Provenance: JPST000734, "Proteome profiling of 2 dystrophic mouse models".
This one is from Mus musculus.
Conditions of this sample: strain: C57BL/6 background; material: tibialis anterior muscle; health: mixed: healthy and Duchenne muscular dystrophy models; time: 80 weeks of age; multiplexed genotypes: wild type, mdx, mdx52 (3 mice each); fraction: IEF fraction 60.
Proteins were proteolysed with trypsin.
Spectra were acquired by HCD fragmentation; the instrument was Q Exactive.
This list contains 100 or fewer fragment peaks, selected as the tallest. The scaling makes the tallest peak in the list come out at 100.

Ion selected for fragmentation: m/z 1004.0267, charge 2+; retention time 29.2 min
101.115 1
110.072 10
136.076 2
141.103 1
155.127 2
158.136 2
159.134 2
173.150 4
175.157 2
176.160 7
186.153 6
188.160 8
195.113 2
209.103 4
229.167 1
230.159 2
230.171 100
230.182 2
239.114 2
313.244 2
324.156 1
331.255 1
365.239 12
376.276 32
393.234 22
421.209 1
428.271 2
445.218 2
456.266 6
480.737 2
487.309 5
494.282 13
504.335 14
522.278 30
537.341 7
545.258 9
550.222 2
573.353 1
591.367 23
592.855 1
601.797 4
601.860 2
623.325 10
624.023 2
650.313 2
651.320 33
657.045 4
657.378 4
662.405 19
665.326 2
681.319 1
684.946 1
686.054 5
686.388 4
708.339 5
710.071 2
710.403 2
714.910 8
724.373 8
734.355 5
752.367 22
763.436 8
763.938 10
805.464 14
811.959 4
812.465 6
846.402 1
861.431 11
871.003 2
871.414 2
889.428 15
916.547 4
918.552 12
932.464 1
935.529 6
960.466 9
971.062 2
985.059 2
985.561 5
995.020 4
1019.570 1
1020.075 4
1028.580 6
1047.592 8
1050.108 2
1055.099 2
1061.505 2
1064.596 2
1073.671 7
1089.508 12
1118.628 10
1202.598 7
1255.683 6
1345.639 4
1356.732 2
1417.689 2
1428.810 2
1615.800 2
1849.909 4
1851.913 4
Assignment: (+229.16)-YEETHAELE(+14.02)ASQK(+229.16) [probable]
Theoretical neutral mass: 2006.0362 Da
Bond coverage: 12 of 12
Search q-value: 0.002
Neutral mass: 2006.039 Da
Interpreted peaks: {"H immonium": 110.072, "Y immonium": 136.076, "internal HA": 209.103, "whole tag": 230.171, "internal TH": 239.114, "a(1)": 365.239, "y(1)": 376.276, "b(1)": 393.234, "b(6)^2": 480.737, "y(2)-NH3": 487.309, "a(2)": 494.282, "y(2)": 504.335, "b(2)": 522.278, "b(7)^2": 545.258, "y(3)-H2O": 573.353, "y(3)": 591.367, "b(8)^2": 601.797, "a(3)": 623.325, "b(3)": 651.320, "y(4)": 662.405, "a(4)": 724.373, "b(4)-H2O": 734.355, "b(4)": 752.367, "y(5)": 805.464, "a(5)": 861.431, "b(5)-H2O": 871.414, "b(5)": 889.428, "y(6)": 918.552, "a(6)": 932.464, "b(6)": 960.466, "precursor-H2O^2": 995.020, "y(7)": 1047.592, "b(7)": 1089.508, "y(8)": 1118.628, "b(8)": 1202.598, "y(9)": 1255.683, "b(9)": 1345.639, "y(10)": 1356.732}